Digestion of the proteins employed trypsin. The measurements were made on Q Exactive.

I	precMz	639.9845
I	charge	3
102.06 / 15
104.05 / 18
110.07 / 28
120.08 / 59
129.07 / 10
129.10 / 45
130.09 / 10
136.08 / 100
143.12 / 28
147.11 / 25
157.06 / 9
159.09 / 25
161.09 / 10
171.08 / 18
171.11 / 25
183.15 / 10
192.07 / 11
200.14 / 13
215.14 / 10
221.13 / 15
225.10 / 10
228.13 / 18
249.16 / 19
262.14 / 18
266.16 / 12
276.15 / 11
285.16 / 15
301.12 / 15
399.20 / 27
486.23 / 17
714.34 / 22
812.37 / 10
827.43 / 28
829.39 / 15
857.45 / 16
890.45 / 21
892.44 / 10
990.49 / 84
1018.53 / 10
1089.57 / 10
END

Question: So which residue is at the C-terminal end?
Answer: Aspartate (D)

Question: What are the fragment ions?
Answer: 262.14: y2, 399.20: y3, 486.23: y4, 714.34: y6, 827.43: y7, 990.49: y8, 171.11: b2, 829.39: b8, 812.37: b8-NH3, 143.12: a2, 200.14: internal IN-CO, 225.10: internal SH, 228.13: internal IN, 266.16: internal HK, 285.16: internal GIN, 301.12: internal NGE, 102.06: immonium E, 104.05: immonium M, 110.07: immonium H, 136.08: immonium Y

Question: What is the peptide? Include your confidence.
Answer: LGINGENMVYLDLSHKD, 99%

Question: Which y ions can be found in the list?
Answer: y2, y3, y4, y6, y7 and y8.